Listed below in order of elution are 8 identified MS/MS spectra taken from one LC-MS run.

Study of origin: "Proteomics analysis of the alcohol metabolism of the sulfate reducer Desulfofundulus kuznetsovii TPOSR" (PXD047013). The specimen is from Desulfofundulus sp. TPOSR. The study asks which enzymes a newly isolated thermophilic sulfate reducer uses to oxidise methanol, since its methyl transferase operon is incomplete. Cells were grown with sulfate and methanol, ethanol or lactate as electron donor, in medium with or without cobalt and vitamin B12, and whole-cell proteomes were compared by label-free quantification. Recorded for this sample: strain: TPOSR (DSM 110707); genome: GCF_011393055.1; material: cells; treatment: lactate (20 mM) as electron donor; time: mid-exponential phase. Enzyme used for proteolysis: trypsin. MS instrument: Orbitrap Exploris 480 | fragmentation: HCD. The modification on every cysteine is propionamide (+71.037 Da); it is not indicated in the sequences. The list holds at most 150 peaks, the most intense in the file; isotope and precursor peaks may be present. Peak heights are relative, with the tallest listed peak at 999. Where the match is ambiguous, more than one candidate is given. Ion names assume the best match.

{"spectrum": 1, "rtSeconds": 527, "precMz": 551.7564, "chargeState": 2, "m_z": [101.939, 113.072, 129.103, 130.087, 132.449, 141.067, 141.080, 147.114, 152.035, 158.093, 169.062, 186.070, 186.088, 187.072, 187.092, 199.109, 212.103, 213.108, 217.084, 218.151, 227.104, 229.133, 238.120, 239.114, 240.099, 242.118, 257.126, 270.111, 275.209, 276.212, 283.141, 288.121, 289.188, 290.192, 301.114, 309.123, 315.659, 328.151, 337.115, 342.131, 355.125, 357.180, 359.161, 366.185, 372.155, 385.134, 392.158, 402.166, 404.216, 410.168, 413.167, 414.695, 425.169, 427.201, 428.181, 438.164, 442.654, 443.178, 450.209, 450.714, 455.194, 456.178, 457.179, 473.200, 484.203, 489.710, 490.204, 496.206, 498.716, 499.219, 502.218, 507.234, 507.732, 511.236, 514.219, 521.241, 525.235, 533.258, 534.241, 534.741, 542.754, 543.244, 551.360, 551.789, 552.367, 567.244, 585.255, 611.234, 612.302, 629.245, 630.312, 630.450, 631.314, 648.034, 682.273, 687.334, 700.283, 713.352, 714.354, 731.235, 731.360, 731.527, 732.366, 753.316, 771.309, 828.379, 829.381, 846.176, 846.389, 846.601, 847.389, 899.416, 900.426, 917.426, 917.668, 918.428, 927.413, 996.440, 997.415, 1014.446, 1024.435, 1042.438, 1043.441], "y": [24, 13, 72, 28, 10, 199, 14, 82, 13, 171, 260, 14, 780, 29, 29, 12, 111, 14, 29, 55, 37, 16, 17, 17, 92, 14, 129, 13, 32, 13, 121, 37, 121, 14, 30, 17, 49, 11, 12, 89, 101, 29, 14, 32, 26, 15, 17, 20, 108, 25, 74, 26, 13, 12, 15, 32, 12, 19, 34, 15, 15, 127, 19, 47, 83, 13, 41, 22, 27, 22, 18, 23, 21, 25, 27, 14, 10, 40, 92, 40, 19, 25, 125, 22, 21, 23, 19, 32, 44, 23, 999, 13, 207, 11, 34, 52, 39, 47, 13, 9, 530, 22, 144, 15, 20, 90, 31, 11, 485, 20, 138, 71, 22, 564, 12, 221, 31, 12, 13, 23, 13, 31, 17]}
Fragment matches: 147.114 [y1 +K] | 218.151 [y2 +A] | 289.188 [y3 +A] | 404.216 [y4 +D] | 533.258 [y5 +E] | 630.312 [y6 +P] | 315.659 [y6 2+] | 731.360 [y7 +T] | 366.185 [y7 2+] | 846.389 [y8 +D] | 917.426 [y9 +A] | 186.088 [b2 +AN] | 257.126 [b3 +A] | 372.155 [b4 +D] | 473.200 [b5 +T] | 129.103 [y1-H2O] | 130.087 [y1-NH3] | 612.302 [y6-H2O] | 713.352 [y7-H2O] | 357.180 [y7-H2O 2+] | 828.379 [y8-H2O] | 414.695 [y8-H2O 2+] | 899.416 [y9-H2O] | 450.209 [y9-H2O 2+] | 1014.446 [y10-NH3] | 507.234 [y10-H2O 2+] | 169.062 [b2-NH3] | 239.114 [b3-H2O] | 240.099 [b3-NH3] | 355.125 [b4-NH3] | 455.194 [b5-H2O] | 456.178 [b5-NH3] | 682.273 [b7-NH3] | 158.093 [a2] | 229.133 [a3] | 542.754 [parent-H2O 2+] | 543.244 [parent-NH3 2+] | 187.072 [int. AD] | 199.109 [int. TP] | 217.084 [int. DT] | 227.104 [int. PE] | 270.111 [int. ADT-H2O] | 288.121 [int. ADT] | 301.114 [int. NAD] | 328.151 [int. TPE] | 342.131 [int. PED] | 402.166 [int. NADT] | 413.167 [int. PEDA] | 443.178 [int. DTPE] | 484.203 [int. PEDAA] | 187.092 [b2 isotope] | 290.192 [y3 isotope] | 450.714 [y9-H2O 2+ isotope] | 457.179 [b5-NH3 isotope] | 507.732 [y10-H2O 2+ isotope] | 631.314 [y6 isotope] | 714.354 [y7-H2O isotope] | 732.366 [y7 isotope] | 829.381 [y8-H2O isotope] | 847.389 [y8 isotope] | 900.426 [y9-H2O isotope] | 918.428 [y9 isotope]
Interpretation: ANADTPEDAAK, 99%
Mods: none; Molecular formula: C44H71N13O20; Monoisotopic mass: 1101.4938 Da; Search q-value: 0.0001

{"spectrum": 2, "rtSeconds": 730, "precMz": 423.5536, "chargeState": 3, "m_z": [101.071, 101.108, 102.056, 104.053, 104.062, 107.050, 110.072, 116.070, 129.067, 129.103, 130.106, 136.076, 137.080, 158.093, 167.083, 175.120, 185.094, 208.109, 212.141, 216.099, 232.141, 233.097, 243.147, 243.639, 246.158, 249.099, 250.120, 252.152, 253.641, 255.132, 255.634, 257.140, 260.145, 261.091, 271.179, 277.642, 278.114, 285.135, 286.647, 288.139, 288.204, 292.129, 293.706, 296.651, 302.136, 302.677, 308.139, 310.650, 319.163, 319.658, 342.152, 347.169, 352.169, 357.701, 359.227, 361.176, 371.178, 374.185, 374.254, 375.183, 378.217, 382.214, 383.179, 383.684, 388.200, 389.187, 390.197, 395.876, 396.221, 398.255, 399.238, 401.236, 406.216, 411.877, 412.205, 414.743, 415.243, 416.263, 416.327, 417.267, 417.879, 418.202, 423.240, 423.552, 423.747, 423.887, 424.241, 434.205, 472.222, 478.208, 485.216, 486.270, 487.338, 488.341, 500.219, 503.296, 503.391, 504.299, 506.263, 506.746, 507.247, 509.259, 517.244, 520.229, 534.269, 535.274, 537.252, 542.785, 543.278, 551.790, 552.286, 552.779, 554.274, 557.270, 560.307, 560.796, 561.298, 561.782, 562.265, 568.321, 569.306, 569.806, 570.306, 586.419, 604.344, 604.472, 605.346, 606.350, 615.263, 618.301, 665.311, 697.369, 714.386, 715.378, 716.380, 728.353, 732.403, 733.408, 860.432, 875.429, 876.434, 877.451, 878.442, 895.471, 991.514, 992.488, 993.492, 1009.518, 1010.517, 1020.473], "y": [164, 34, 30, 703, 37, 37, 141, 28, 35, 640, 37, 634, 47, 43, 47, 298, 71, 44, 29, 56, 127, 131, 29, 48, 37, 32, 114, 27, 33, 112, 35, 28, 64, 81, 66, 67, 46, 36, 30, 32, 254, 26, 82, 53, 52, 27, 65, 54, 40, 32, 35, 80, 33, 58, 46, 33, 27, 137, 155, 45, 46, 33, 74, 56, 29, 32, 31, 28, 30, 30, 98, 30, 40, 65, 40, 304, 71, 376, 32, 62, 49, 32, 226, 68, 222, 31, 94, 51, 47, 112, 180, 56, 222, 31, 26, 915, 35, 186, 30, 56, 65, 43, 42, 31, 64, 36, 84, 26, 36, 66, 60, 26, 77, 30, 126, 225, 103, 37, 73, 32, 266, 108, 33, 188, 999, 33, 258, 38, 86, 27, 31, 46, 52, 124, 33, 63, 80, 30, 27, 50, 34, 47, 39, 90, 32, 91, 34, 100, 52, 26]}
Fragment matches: 175.120 [y1 +R] | 288.204 [y2 +I] | 416.263 [y3 +Q] | 503.296 [y4 +S] | 252.152 [y4 2+] | 604.344 [y5 +T] | 302.677 [y5 2+] | 732.403 [y6 +Q] | 895.471 [y7 +Y] | 1009.518 [y8 +N] | 569.306 [y9 2+ +K] | 260.145 [b2 +MK] | 374.185 [b3 +N] | 537.252 [b4 +Y] | 665.311 [b5 +Q] | 158.093 [y1-NH3] | 271.179 [y2-NH3] | 398.255 [y3-H2O] | 399.238 [y3-NH3] | 486.270 [y4-NH3] | 243.147 [y4-H2O 2+] | 243.639 [y4-NH3 2+] | 714.386 [y6-H2O] | 715.378 [y6-NH3] | 357.701 [y6-H2O 2+] | 877.451 [y7-H2O] | 878.442 [y7-NH3] | 992.488 [y8-NH3] | 560.307 [y9-H2O 2+] | 560.796 [y9-NH3 2+] | 520.229 [b4-NH3] | 509.259 [a4] | 417.879 [parent-NH3 3+] | 423.552 [parent 3+] | 216.099 [int. SQ] | 250.120 [int. NY-CO] | 278.114 [int. NY] | 292.129 [int. YQ] | 534.269 [int. KNYQ] | 101.071 [imm Q] | 101.108 [imm K] | 104.053 [imm M] | 136.076 [imm Y] | 137.080 [imm Y isotope] | 417.267 [y3 isotope] | 423.887 [parent 3+ isotope] | 504.299 [y4 isotope] | 535.274 [int. KNYQ isotope] | 561.298 [y9-NH3 2+ isotope] | 569.806 [y9 2+ isotope] | 570.306 [y9 2+ 2nd isotope] | 605.346 [y5 isotope] | 606.350 [y5 2nd isotope] | 716.380 [y6-NH3 isotope] | 733.408 [y6 isotope] | 993.492 [y8-NH3 isotope] | 1010.517 [y8 isotope]
Interpretation: MKNYQTSQIR, 99%
Mods: none; Molecular formula: C53H89N17O17S; Monoisotopic mass: 1267.6343 Da; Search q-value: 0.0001

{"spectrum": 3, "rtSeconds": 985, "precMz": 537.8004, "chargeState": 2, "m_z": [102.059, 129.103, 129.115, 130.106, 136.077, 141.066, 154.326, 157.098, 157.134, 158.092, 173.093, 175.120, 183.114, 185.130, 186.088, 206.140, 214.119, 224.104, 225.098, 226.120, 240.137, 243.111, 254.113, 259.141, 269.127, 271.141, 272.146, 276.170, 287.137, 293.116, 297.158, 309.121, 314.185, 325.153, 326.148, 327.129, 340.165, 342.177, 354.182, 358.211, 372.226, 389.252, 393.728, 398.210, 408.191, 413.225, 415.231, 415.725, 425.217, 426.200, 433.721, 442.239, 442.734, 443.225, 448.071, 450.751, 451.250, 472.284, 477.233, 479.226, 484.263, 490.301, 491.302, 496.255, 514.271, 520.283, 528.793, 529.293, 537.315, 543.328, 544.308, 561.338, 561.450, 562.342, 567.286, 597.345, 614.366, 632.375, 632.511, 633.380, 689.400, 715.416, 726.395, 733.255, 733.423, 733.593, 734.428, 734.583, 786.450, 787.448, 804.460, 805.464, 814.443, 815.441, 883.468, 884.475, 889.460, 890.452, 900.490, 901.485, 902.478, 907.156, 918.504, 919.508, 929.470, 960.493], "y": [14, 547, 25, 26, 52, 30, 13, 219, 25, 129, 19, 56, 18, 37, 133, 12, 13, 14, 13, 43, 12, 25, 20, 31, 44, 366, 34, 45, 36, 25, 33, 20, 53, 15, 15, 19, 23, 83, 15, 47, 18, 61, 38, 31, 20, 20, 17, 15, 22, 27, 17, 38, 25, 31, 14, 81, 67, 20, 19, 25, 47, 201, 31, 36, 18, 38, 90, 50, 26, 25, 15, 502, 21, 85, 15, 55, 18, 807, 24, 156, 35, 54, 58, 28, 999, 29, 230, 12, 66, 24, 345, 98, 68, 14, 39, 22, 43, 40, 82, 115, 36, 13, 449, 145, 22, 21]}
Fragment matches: 175.120 [y1 +R] | 276.170 [y2 +T] | 389.252 [y3 +L] | 490.301 [y4 +T] | 561.338 [y5 +A] | 632.375 [y6 +A] | 733.423 [y7 +T] | 804.460 [y8 +A] | 918.504 [y9 +N] | 157.098 [b2 +GV] | 271.141 [b3 +N] | 342.177 [b4 +A] | 443.225 [b5 +T] | 900.490 [b10] | 158.092 [y1-NH3] | 259.141 [y2-NH3] | 372.226 [y3-NH3] | 543.328 [y5-H2O] | 544.308 [y5-NH3] | 614.366 [y6-H2O] | 715.416 [y7-H2O] | 358.211 [y7-H2O 2+] | 786.450 [y8-H2O] | 393.728 [y8-H2O 2+] | 901.485 [y9-NH3] | 450.751 [y9-H2O 2+] | 254.113 [b3-NH3] | 325.153 [b4-NH3] | 425.217 [b5-H2O] | 426.200 [b5-NH3] | 496.255 [b6-H2O] | 567.286 [b7-H2O] | 129.103 [a2] | 314.185 [a4] | 415.231 [a5] | 528.793 [parent-H2O 2+] | 173.093 [int. AT] | 186.088 [int. NA] | 214.119 [int. VN] | 269.127 [int. NAT-H2O] | 287.137 [int. NAT] | 129.115 [imm R] | 130.106 [a2 isotope] | 272.146 [b3 isotope] | 451.250 [y9-H2O 2+ isotope] | 491.302 [y4 isotope] | 529.293 [parent-H2O 2+ isotope] | 562.342 [y5 isotope] | 633.380 [y6 isotope] | 734.428 [y7 isotope] | 787.448 [y8-H2O isotope] | 805.464 [y8 isotope] | 919.508 [y9 isotope]
Interpretation: GVNATAATLTR, 99%
Mods: none; Molecular formula: C44H79N15O16; Monoisotopic mass: 1073.5829 Da; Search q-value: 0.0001
Likely interfering peptide: LAYEIAHTR/2 at m/z 537.29, with 185.130 [b2] | 413.225 [y3] | 477.233 [b4] | 484.263 [y4] | 597.345 [y5] | 726.395 [y6] | 889.460 [y7] | 960.493 [y8]

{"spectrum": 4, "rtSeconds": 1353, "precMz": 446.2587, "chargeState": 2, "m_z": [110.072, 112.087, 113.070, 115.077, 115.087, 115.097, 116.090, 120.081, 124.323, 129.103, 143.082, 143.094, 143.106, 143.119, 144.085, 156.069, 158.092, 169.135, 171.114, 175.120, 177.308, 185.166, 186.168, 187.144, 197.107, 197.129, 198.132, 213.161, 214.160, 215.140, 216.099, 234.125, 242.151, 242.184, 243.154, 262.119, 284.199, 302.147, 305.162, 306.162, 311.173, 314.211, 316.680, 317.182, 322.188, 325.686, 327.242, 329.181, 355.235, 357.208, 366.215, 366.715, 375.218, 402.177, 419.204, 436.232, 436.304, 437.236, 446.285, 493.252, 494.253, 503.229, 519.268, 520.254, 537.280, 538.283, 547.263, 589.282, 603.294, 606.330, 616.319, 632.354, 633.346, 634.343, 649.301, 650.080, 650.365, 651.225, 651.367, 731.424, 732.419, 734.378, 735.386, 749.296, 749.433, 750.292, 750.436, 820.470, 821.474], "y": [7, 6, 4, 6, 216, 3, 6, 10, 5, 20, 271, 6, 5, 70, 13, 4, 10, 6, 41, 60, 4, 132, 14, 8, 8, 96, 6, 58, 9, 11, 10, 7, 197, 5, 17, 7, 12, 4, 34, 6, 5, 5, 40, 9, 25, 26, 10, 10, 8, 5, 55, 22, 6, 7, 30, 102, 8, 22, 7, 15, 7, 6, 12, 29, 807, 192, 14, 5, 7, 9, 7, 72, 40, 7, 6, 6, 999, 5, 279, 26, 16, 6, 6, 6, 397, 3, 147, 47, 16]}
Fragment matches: 175.120 [y1 +R] | 322.188 [y2 +F] | 436.232 [y3 +N] | 537.280 [y4 +T] | 650.365 [y5 +L] | 325.686 [y5 2+] | 749.433 [y6 +V] | 375.218 [y6 2+] | 820.470 [y7 +A] | 143.082 [b2 +AA] | 242.151 [b3 +V] | 355.235 [b4 +L] | 158.092 [y1-NH3] | 305.162 [y2-NH3] | 419.204 [y3-NH3] | 519.268 [y4-H2O] | 520.254 [y4-NH3] | 632.354 [y5-H2O] | 316.680 [y5-H2O 2+] | 731.424 [y6-H2O] | 366.215 [y6-H2O 2+] | 115.087 [a2] | 327.242 [a4] | 143.119 [int. AV-CO] | 171.114 [int. AV] | 185.166 [int. VL-CO] | 187.144 [int. LT-CO] | 197.129 [int. LT-H2O] | 213.161 [int. VL] | 215.140 [int. LT] | 216.099 [int. TN] | 234.125 [int. NF-CO] | 262.119 [int. NF] | 284.199 [int. AVL] | 311.173 [int. LTN-H2O] | 314.211 [int. VLT] | 329.181 [int. LTN] | 112.087 [imm R-NH3] | 120.081 [imm F] | 116.090 [a2 isotope] | 186.168 [int. VL-CO isotope] | 198.132 [int. LT-H2O isotope] | 243.154 [b3 isotope] | 306.162 [y2-NH3 isotope] | 317.182 [y5-H2O 2+ isotope] | 366.715 [y6-H2O 2+ isotope] | 437.236 [y3 isotope] | 538.283 [y4 isotope] | 651.367 [y5 isotope] | 750.436 [y6 isotope] | 821.474 [y7 isotope]
Interpretation: AAVLTNFR, 99%
Mods: none; Molecular formula: C40H66N12O11; Monoisotopic mass: 890.4974 Da; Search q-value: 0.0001

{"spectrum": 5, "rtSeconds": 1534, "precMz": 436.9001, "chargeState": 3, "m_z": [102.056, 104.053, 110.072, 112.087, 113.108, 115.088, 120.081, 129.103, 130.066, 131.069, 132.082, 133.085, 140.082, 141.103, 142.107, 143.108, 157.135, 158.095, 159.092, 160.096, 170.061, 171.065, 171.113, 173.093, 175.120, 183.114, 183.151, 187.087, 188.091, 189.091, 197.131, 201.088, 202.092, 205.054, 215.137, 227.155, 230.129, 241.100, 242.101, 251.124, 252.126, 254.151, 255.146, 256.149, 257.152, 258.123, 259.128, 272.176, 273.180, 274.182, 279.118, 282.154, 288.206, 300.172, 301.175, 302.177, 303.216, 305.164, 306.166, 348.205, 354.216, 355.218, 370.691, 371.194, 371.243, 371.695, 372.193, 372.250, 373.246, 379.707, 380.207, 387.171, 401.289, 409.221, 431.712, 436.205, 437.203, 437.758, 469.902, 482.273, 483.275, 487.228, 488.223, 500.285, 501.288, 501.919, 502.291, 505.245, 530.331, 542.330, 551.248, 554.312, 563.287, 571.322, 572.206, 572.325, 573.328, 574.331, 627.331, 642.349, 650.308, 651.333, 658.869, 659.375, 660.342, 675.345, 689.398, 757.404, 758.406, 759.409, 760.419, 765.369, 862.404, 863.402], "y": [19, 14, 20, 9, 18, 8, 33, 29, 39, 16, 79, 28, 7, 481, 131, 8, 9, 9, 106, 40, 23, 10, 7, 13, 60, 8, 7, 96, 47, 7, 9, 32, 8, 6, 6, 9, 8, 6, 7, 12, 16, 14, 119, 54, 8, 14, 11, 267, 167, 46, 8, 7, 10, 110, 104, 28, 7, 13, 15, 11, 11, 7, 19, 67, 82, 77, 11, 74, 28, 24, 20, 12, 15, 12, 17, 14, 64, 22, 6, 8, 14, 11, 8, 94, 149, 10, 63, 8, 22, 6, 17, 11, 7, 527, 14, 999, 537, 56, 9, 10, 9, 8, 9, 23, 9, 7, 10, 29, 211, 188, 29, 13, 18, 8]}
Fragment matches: 175.120 [y1 +R] | 288.206 [y2 +L] | 401.289 [y3 +I] | 530.331 [y4 +E] | 659.375 [y5 +E] | 551.248 [b5] | 158.095 [y1-NH3] | 642.349 [y5-NH3] | 102.056 [imm E] | 112.087 [imm R-NH3]
Interpretation: KYGDSVEEILR, 90%
Mods: none; Molecular formula: C57H93N15O20; Monoisotopic mass: 1307.6721 Da; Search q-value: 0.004
Likely interfering peptide: LWAEVPR/2 at m/z 435.75, with 300.172 [b2] | 371.243 [y3] | 500.285 [y4] | 571.322 [y5] | 757.404 [y6]

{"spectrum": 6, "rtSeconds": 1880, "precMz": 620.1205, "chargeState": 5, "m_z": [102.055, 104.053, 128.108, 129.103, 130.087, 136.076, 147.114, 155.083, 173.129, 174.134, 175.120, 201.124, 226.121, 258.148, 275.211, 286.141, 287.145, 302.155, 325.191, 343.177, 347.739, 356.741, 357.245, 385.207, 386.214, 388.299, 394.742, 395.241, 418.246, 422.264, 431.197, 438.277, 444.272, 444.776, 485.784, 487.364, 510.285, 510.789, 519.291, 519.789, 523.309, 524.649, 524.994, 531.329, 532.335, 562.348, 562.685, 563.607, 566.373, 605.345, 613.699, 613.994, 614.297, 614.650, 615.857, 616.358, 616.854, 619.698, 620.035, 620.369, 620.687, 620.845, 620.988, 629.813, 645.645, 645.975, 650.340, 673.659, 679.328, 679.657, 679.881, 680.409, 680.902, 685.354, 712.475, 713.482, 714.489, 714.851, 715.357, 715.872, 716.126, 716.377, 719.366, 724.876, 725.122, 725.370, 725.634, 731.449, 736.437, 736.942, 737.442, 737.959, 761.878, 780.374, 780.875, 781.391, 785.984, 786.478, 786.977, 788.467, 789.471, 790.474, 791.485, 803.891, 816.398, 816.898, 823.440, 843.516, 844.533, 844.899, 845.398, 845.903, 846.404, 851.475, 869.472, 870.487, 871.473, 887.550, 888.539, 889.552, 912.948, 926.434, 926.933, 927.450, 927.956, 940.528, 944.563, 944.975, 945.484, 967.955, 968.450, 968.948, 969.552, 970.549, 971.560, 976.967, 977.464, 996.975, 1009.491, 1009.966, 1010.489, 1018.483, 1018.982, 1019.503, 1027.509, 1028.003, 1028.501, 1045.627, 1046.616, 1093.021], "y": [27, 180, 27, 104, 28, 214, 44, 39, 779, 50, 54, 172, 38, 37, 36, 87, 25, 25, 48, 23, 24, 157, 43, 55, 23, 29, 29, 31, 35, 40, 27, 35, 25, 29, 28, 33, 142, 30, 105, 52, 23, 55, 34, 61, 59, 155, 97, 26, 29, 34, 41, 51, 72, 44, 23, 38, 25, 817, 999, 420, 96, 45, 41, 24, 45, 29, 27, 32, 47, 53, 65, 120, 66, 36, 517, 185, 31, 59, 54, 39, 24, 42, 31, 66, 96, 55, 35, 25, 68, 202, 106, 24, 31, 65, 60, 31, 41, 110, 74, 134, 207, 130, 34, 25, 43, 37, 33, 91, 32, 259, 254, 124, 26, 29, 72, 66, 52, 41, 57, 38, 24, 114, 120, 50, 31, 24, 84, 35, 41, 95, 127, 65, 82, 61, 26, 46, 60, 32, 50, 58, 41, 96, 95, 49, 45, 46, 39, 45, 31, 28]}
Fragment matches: 147.114 [y1 +K] | 275.211 [y2 +K] | 388.299 [y3 +L] | 487.364 [y4 +V] | 712.475 [y6 +PQ] | 356.741 [y6 2+] | 843.516 [y7 +M] | 422.264 [y7 2+] | 944.563 [y8 +T] | 1045.627 [y9 +T] | 523.309 [y9 2+] | 201.124 [b2 +SL] | 258.148 [b3 +G] | 944.975 [b16 2+] | 129.103 [y1-H2O] | 130.087 [y1-NH3] | 173.129 [a2] | 302.155 [int. GPF] | 325.191 [int. PQV] | 431.197 [int. GPFE] | 438.277 [int. PQVL] | 566.373 [int. PQVLK] | 102.055 [imm E] | 104.053 [imm M] | 136.076 [imm Y] | 174.134 [a2 isotope] | 357.245 [y6 2+ isotope] | 713.482 [y6 isotope] | 714.489 [y6 2nd isotope] | 945.484 [b16 2+ isotope]
Interpretation: SLGPFEPHRLHLDEMEYTTMPQVLKK, 90%
Mods: none; Molecular formula: C139H218N36O40S2; Monoisotopic mass: 3095.5572 Da; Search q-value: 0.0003

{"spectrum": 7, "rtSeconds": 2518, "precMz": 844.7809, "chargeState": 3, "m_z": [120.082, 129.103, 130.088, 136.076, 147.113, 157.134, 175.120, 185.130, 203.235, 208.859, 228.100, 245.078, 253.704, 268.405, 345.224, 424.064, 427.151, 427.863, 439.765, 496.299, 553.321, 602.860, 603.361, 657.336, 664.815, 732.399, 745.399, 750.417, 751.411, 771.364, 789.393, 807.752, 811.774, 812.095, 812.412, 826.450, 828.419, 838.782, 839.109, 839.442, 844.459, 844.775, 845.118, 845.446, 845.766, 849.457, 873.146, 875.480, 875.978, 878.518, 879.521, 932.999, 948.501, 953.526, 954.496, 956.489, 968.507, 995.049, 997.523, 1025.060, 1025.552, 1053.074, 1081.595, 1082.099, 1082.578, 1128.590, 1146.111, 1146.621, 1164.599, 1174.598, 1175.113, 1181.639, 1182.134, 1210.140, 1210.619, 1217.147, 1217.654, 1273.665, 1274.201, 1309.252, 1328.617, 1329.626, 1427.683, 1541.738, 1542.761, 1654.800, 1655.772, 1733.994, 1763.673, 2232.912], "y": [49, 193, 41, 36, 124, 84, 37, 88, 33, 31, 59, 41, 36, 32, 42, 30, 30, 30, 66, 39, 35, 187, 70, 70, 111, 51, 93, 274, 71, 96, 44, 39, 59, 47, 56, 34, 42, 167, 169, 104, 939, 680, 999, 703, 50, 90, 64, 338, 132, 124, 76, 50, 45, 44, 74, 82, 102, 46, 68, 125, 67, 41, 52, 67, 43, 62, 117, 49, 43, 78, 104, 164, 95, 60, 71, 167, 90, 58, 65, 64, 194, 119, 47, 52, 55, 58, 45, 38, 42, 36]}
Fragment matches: 147.113 [y1 +K] | 750.417 [y7] | 878.518 [y8 +K] | 439.765 [y8 2+] | 496.299 [y9 2+ +L] | 553.321 [y10 2+ +N] | 602.860 [y11 2+ +V] | 995.049 [y17 2+] | 1174.598 [y20 2+ +DED] | 1210.140 [y21 2+ +A] | 185.130 [b2 +LA] | 1328.617 [b11] | 664.815 [b11 2+] | 1427.683 [b12 +V] | 1541.738 [b13 +N] | 771.364 [b13 2+] | 1654.800 [b14 +L] | 129.103 [y1-H2O] | 130.088 [y1-NH3] | 732.399 [y7-H2O] | 157.134 [a2] | 838.782 [parent-H2O 3+] | 844.775 [parent 3+] | 120.082 [imm F] | 603.361 [y11 2+ isotope] | 839.109 [parent-H2O 3+ isotope] | 839.442 [parent-H2O 3+ 2nd isotope] | 879.521 [y8 isotope] | 1329.626 [b11 isotope]
Interpretation: LADEDWDRVLDVNLKGAFNTIK, 90%
Mods: none; Molecular formula: C113H178N30O36; Monoisotopic mass: 2531.3020 Da; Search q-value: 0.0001

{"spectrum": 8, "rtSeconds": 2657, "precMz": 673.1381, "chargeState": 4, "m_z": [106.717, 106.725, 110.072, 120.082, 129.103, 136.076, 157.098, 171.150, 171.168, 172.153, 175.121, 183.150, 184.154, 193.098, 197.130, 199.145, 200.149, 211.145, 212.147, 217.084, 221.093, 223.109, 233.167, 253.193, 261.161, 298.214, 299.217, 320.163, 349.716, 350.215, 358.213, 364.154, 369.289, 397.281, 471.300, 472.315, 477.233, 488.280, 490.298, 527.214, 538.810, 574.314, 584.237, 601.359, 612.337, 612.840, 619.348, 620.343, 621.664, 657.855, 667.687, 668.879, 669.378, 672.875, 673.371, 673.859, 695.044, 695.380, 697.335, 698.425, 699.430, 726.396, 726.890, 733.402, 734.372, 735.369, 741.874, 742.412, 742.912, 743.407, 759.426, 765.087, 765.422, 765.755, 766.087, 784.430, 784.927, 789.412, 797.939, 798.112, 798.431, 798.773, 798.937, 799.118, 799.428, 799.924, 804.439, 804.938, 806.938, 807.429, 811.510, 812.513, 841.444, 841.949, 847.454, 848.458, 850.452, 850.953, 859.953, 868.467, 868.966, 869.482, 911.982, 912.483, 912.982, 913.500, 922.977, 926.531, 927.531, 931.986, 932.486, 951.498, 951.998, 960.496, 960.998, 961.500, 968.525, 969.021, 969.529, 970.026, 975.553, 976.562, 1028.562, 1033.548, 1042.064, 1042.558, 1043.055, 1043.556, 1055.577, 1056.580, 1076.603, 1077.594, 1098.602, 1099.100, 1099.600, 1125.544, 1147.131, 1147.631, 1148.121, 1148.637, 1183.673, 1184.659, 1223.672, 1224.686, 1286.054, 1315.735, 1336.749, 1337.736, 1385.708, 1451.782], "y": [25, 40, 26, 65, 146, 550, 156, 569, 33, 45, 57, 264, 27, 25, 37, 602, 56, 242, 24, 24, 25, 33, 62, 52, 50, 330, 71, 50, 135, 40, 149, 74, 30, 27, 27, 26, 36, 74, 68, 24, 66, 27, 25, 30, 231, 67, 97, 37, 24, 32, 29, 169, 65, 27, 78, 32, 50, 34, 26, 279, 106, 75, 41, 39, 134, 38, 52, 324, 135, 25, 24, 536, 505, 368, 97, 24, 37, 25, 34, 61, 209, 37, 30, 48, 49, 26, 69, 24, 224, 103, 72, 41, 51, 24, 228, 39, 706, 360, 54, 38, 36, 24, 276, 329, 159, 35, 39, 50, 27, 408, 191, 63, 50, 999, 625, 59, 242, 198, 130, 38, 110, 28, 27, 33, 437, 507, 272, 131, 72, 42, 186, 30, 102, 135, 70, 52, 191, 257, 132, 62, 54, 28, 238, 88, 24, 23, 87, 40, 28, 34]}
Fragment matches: 175.121 [y1 +R] | 698.425 [y6] | 349.716 [y6 2+] | 811.510 [y7 +I] | 926.531 [y8 +D] | 1055.577 [y9 +E] | 1183.673 [y10 +K] | 657.855 [y11 2+ +M] | 1451.782 [y12 +H] | 726.396 [y12 2+] | 804.439 [y14 2+ +GV] | 868.467 [y15 2+ +Q] | 911.982 [y16 2+ +S] | 968.525 [y17 2+ +L] | 1042.064 [y18 2+ +F] | 695.044 [y18 3+] | 1098.602 [y19 2+ +L] | 1147.131 [y20 2+ +P] | 765.087 [y20 3+] | 798.112 [y21 3+ +V] | 199.145 [b2 +VV] | 298.214 [b3 +V] | 397.281 [b4 +V] | 859.953 [y15-NH3 2+] | 1033.548 [y18-NH3 2+] | 171.150 [a2] | 369.289 [a4] | 668.879 [parent-NH3 4+] | 358.213 [int. PLF] | 471.300 [int. PLFL] | 110.072 [imm H] | 120.082 [imm F] | 172.153 [a2 isotope] | 200.149 [b2 isotope] | 299.217 [b3 isotope] | 350.215 [y6 2+ isotope] | 695.380 [y18 3+ isotope] | 699.430 [y6 isotope] | 726.890 [y12 2+ isotope] | 765.422 [y20 3+ isotope] | 765.755 [y20 3+ 2nd isotope] | 766.087 [y20 3+ 3rd isotope] | 804.938 [y14 2+ isotope] | 812.513 [y7 isotope] | 868.966 [y15 2+ isotope] | 912.483 [y16 2+ isotope] | 912.982 [y16 2+ 2nd isotope] | 927.531 [y8 isotope] | 969.021 [y17 2+ isotope] | 969.529 [y17 2+ 2nd isotope] | 970.026 [y17 2+ 3rd isotope] | 1042.558 [y18 2+ isotope] | 1043.055 [y18 2+ 2nd isotope] | 1043.556 [y18 2+ 3rd isotope] | 1056.580 [y9 isotope] | 1099.100 [y19 2+ isotope] | 1099.600 [y19 2+ 2nd isotope] | 1147.631 [y20 2+ isotope]
Interpretation: VVVVPLFLSQGVHMKEDIPEILAR, 99%
Mods: none; Molecular formula: C124H205N31O33S; Monoisotopic mass: 2688.5037 Da; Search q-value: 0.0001